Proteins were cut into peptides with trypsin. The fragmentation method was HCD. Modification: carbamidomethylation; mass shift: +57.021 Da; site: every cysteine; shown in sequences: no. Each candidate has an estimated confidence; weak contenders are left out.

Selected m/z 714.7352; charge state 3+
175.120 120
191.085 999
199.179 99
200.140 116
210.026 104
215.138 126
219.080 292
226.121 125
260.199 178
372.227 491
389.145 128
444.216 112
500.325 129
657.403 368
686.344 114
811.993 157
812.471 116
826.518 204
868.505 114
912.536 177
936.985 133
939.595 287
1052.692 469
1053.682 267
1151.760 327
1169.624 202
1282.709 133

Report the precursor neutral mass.
The m/z less the proton mass (1.00728), all multiplied by 3, is 2141.184 Da.

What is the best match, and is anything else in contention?
SMSTLEDNIVLLLNVKPQK
Confidence: near certain

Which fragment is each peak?
a2 191.085
b2 219.080
int PQ 226.121
y3 372.227
b4-H2O 389.145
y4 500.325
y14++ 811.993
y7 826.518
y15++ 868.505
y8 939.595
y9 1052.692
y10 1151.760

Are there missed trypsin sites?
No missed cleavages.

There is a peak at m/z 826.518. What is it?
The peak at m/z 826.518 comes from y7, that is, the last 7 residues (LNVKPQK), charge 1+.